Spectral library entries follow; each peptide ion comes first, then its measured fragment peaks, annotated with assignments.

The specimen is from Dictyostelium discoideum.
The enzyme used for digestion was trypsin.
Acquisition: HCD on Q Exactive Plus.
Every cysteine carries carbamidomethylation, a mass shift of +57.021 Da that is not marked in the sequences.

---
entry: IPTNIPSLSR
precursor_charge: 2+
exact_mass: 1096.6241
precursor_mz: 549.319
mz: [129.10,130.05,130.09,136.08,144.05,147.11,148.06,157.10,157.13,158.09,167.08,171.11,173.13,175.12,176.02,178.05,181.10,183.11,183.15,185.09,185.13,187.07,199.11,201.12,210.03,211.14,212.04,216.10,227.10,235.06,239.09,245.12,258.11,262.15,280.17,295.14,311.17,313.15,329.18,338.01,342.17,381.21,398.24,426.23,444.25,462.27,492.78,511.32,539.32,540.32,541.31,542.29,556.32,559.32,614.33,672.41,685.37,740.43,769.43,786.45,869.49,887.50,897.48,984.55]
rel_int: [9,2,7,11,6,6,2,2,4,2,2,12,8,13,2,13,6,4,12,5,6,2,12,7,7,10,4,12,6,11,2,4,5,2,7,13,2,22,4,2,4,2,12,17,2,5,37,5,7,10,6,9,2,100,5,13,4,2,2,29,2,38,4,15]
annotation: [null,null,null,null,null,null,null,"PS-CO internal",null,"y1-NH3","PS-H2O internal","PT-CO internal","SL-CO internal","y1",null,null,"PT-H2O internal","SL-H2O internal","a2","PS internal",null,null,"PT internal","SL internal",null,"b2",null,"TN internal",null,null,null,"y2-NH3",null,"y2","y5++","PTN-H2O internal","TNI-H2O internal","PTN internal","TNI internal",null,null,null,"a4","b4","y8++","y4","y9++","a5","b5","precursor-H2O++","y5-H2O","y5-NH3",null,"y5",null,"y6",null,null,null,"y7","y8-H2O","y8",null,"y9"]
Chance of being right: 0.99

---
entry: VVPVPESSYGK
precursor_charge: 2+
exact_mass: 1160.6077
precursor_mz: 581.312
mz: [129.10,130.09,136.08,144.05,147.11,160.04,169.13,169.15,171.13,171.15,175.12,178.05,186.12,197.13,199.11,199.14,204.13,210.03,227.10,296.12,296.20,314.13,333.19,337.07,338.05,355.08,367.20,383.16,384.18,395.27,401.17,434.23,454.23,482.24,482.82,531.78,533.31,536.24,541.26,546.22,564.10,565.08,639.26,646.40,670.30,749.35,767.24,767.36,775.43,866.42,867.44,935.47,963.48]
rel_int: [8,1,10,5,3,3,58,1,1,38,1,22,3,33,5,23,6,6,7,1,3,4,1,3,1,7,6,5,19,1,3,1,3,100,1,1,3,4,9,2,2,4,2,1,5,2,1,86,1,3,1,2,41]
annotation: ["y1-H2O","y1-NH3","immonium Y",null,"y1",null,"VP-CO internal",null,null,"a2",null,null,"y2-H2O","VP internal","PE-CO internal","b2","y2",null,"PE internal","PES-H2O internal","b3","PES internal",null,null,null,null,"y3",null,"y7++","b4","PESS internal",null,"y4","y9++",null,"y10++",null,null,"y5",null,null,null,null,null,"y6","y7-H2O",null,"y7",null,"y8",null,null,"y9"]
Chance of being right: 0.99

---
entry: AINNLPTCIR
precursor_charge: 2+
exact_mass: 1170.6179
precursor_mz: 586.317
mz: [129.10,130.09,136.08,143.12,147.11,157.10,157.13,158.09,169.13,171.11,173.13,175.12,178.05,183.11,184.07,185.13,197.13,199.11,199.18,200.14,201.12,210.03,212.07,212.10,228.13,229.09,244.17,258.15,288.20,294.66,299.17,341.13,342.18,368.19,379.16,396.19,413.22,420.22,473.75,481.28,488.77,492.25,494.25,498.31,509.27,526.30,537.29,549.29,561.34,567.78,577.81,588.31,629.31,645.83,646.33,646.44,665.34,759.41,873.47,879.47,946.50,970.48,976.52,987.50]
rel_int: [14,4,15,2,5,2,22,5,8,4,2,14,12,4,5,13,6,2,4,8,5,7,4,4,11,13,4,2,2,2,5,2,9,4,2,5,11,2,16,5,7,2,8,4,9,22,17,5,2,2,5,4,2,4,100,2,2,10,8,4,7,2,22,11]
annotation: [null,null,null,null,null,null,"a2","y1-NH3",null,"PT-CO internal",null,"y1",null,null,null,"b2",null,"PT internal",null,"IN-CO internal",null,null,null,null,"IN internal","NN internal",null,null,"y2",null,"b3",null,"INN internal",null,null,"b4-NH3","b4",null,null,null,null,null,"y8++","a5","b5-NH3","b5",null,"y4",null,null,"precursor-NH3++",null,"y5-NH3",null,"y5",null,null,"y6","y7",null,null,"y8-NH3",null,"y8"]
Chance of being right: 0.99

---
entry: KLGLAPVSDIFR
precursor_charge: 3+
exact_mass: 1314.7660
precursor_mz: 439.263
mz: [129.10,136.08,143.12,147.11,155.12,158.09,159.06,160.04,169.13,171.11,175.07,175.12,178.05,185.11,190.10,197.13,201.12,203.07,210.02,214.19,223.18,233.16,242.15,242.19,246.07,282.18,284.20,290.69,305.16,307.69,308.19,319.17,322.19,325.22,326.23,355.23,370.25,383.74,384.30,408.22,412.29,417.23,433.26,435.27,455.33,465.32,466.31,481.28,483.33,516.80,537.38,550.30,580.38,601.85,614.37,615.37,619.32,624.34,637.33,679.45,736.40,765.43,833.45,881.51]
rel_int: [15,8,3,5,7,5,6,2,14,7,2,22,3,2,6,8,8,3,6,2,2,6,4,2,3,2,5,27,7,2,3,11,21,2,7,3,5,5,2,5,2,17,5,38,16,3,2,2,89,2,3,22,17,6,2,5,3,7,100,16,16,3,2,2]
annotation: [null,null,"LG-CO internal",null,null,"y1-NH3",null,null,"PV-CO internal","LG internal","SD-CO internal","y1",null,null,null,"PV internal",null,"SD internal",null,"a2",null,"b5-H2O++","GLA internal","b2",null,"b3-NH3","LGL internal","b6++","y2-NH3",null,null,"y5++","y2",null,null,"LGLA internal",null,"b8++","a4","y7-H2O++","b4","y7++","precursor-H2O+++","y3","a5","b5-H2O",null,null,"b5",null,null,"y4","b6",null,null,null,"y5-H2O",null,"y5","b7","y6",null,"y7","b9"]
Chance of being right: 0.99